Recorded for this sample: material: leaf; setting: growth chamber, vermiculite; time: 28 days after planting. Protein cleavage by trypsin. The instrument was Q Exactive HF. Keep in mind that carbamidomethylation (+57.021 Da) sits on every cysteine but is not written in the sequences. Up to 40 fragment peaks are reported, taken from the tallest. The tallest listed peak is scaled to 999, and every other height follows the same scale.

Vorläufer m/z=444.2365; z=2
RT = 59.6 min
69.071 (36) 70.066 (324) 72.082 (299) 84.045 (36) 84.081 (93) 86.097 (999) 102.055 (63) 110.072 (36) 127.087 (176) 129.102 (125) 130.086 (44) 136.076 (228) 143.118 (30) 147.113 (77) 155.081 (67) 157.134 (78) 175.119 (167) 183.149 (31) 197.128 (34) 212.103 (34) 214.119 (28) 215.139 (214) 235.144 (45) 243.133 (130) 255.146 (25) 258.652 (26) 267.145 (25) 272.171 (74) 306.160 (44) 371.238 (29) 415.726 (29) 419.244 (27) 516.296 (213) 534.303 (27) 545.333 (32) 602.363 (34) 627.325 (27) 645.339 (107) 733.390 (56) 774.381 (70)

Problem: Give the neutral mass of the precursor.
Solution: Computed: 886.458 Da. Method: (m/z − 1.00728) × 2.

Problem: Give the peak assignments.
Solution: L/I immonium at 86.097, P immonium at 70.066, a2 at 215.139, y4 at 516.296, y1 at 175.119, b2 at 243.133, y5 at 645.339, y6 at 774.381, E immonium at 102.055, y2 at 306.160, E-H2O immonium at 84.045, y5-H2O at 627.325, y3 at 419.244, y4 2+ at 258.652

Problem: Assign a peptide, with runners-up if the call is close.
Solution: IEEPIMR (99%)

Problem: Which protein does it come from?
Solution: Aspartyl aminopeptidase (LOC100776903, I1JXH8), residues 152 to 158 (not unique: other genes encoding it, 1).

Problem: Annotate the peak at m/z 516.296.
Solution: What appears at m/z 516.296 is y4, namely the last 4 residues (PIMR), charge 1+.

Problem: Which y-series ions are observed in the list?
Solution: y1, y2, y3, y4, y5 and y6.